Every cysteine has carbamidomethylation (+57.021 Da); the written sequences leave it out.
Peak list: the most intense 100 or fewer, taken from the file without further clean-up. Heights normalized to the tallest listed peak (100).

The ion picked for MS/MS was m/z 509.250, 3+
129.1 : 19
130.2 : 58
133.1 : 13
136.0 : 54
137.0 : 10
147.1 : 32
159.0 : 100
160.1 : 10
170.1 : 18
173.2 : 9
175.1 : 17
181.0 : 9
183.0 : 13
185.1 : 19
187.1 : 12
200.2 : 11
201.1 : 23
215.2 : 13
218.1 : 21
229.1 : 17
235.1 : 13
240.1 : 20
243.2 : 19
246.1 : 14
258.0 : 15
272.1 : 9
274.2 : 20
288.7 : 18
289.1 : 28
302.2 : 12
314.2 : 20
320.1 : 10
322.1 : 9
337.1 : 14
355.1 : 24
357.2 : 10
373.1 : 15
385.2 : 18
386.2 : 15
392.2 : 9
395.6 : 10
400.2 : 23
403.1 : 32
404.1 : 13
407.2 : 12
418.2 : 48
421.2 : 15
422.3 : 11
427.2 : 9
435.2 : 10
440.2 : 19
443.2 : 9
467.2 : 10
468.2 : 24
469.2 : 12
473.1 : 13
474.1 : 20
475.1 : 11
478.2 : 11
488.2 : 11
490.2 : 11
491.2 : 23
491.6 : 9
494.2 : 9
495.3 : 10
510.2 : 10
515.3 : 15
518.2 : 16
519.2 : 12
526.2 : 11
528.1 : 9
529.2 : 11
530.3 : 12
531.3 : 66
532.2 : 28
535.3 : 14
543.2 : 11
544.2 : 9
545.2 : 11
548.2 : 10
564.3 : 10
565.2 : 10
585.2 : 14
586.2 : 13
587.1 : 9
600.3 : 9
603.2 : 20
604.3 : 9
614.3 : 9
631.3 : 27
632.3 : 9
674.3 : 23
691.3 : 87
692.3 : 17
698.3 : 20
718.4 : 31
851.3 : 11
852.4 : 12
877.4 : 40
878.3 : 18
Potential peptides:
1. EKDLYWCLEAAK (0.99)
PTMs: only the fixed ones
Theoretical neutral mass: 1524.7283 Da
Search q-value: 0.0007
Source protein: FAD-dependent thymidylate synthase (Tery_2082, Q113K1)
Position in protein: 361-372
Taxon: Trichodesmium erythraeum
Observed mass: 1524.728 Da
Peak identities: y1-H2O 129.1; immonium Y 136.0; y1 147.1; immonium W 159.0; y2-H2O 200.2; y2 218.1; b2-H2O 240.1; b2 258.0; y3-NH3 272.1; y3 289.1; b3 373.1; y4-H2O 400.2; y4 418.2; b4-H2O 468.2; y5 531.3; y5 iso1 532.2; b5-H2O 631.3; y6 691.3; y6 iso1 692.3; y7 877.4; y7 iso1 878.3

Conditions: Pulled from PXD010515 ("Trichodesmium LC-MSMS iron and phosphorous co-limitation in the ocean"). Material from Trichodesmium erythraeum IMS101 was analysed. Sample details: strain: IMS101. Protein cleavage by trypsin. The peptides were measured on Orbitrap Fusion. The fragment scans are low resolution (about ±0.5 m/z).